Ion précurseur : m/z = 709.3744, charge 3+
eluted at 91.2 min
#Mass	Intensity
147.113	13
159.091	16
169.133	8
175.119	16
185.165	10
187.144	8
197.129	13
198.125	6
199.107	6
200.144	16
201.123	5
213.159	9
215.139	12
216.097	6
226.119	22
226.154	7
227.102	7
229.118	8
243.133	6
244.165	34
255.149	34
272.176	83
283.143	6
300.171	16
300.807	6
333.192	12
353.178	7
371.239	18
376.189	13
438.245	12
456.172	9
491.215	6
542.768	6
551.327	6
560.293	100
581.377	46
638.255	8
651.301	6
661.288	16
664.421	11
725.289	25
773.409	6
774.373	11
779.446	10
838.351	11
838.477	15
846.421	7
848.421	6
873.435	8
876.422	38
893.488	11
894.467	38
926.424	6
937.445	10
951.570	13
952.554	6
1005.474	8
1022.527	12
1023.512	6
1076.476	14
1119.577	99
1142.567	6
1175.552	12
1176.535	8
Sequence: EETKEESTAAVLEQPIPVR
Confidence: 90%
Mods: none; Chemical formula: C91H152N24O34; Share of listed intensity explained: 13%; Protein match: Exosome complex component 10 (Exosc10, D4A1X2); Neutral mass: 2125.101 Da
Peak assignments: [(175.119, "y1"), (371.239, "y3"), (581.377, "y5"), (838.477, "y7"), (951.570, "y8"), (1076.476, "b10"), (1175.552, "b11")]

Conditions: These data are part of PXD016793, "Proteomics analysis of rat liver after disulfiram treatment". Derived from Rattus norvegicus. The sample: strain: Sprague-Dawley; material: liver; treatment: disulfiram; dose: 100 mg/kg body weight; medium: standard diet; time: 12 weeks. Peptides were produced with trypsin as the protease. Recorded with HCD fragmentation (instrument: Q Exactive).